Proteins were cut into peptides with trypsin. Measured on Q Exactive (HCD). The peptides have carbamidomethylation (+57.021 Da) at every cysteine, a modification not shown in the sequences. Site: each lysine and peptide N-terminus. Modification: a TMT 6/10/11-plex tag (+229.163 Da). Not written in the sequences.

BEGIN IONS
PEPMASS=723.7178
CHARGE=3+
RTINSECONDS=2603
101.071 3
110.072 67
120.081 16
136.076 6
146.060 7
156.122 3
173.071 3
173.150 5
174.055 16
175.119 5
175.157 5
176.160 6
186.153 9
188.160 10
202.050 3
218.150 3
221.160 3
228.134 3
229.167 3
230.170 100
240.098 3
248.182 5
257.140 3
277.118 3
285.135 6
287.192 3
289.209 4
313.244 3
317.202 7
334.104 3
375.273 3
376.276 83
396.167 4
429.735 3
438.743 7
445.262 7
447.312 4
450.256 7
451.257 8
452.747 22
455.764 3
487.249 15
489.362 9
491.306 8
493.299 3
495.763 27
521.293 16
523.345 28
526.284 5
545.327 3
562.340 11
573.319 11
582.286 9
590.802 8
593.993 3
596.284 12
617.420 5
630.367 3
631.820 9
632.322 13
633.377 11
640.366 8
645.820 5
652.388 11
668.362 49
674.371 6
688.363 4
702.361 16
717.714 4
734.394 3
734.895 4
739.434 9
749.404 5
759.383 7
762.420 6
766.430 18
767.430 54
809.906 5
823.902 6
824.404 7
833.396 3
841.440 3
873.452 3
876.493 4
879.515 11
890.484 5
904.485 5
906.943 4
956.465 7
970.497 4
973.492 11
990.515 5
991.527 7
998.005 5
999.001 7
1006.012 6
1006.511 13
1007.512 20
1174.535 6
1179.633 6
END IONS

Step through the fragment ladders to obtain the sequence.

Precursor m/z = 723.7178, charge = 3+, neutral mass = 2168.132 Da.

y series read C-terminus first; origin at water plus a proton (19.018):
y1 376.276: +357.258 = K(+229.16)
y2 523.345: +147.069 = F
y3 652.388: +129.043 = E
y4 766.430: +114.042 = N
y5 879.515: +113.085 = L/I
Spacing between the final y ion and MH+: 1289.62 = a gap, not read here

b ions read from the N-terminal end; the starting point is a proton (1.007):
b1 317.202: +316.195 = S with the terminal +229.16
b2 445.262: +128.060 = Q
b3 573.319: +128.057 = Q
b4 702.361: +129.042 = E
b6 973.492: +271.131 = perhaps D + R (order unknown)

Between the cleavages of b 973.492 and y 879.515, by the precursor mass: 317.14 = perhaps M + W (order unknown)

From these steps alone: SQQE[gap 271.131][gap 317.14]LNEFK. Any L could be I.

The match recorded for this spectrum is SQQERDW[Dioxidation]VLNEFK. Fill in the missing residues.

RD accounts for the 271.131 gap (calc. 271.128).
W[Dioxidation]V accounts for the 317.14 gap (calc. 317.138).
Calculated mass 2168.127 Da; observed 2168.132 Da.

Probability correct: 90%
Peaks accounted for: 376.276 is y1 | 523.345 is y2 | 652.388 is y3 | 766.430 is y4 | 879.515 is y5 | 734.394 is y9^2 | 317.202 is b1 | 445.262 is b2 | 573.319 is b3 | 702.361 is b4 | 429.735 is b5^2 | 973.492 is b6 | 487.249 is b6^2 | 596.284 is b7^2 | 645.820 is b8^2 | 759.383 is b10^2 | 823.902 is b11^2 | 749.404 is y4-NH3 | 1179.633 is y7-NH3 | 841.440 is b5-NH3 | 956.465 is b6-NH3 | 1174.535 is b7-NH3 | 289.209 is a1 | 545.327 is a3 | 674.371 is a4 | 717.714 is precursor-H2O^3 | 101.071 is imm(Q) | 120.081 is imm(F) | 230.170 is intact tag | 734.895 is y9^2 13C | 824.404 is b11^2 13C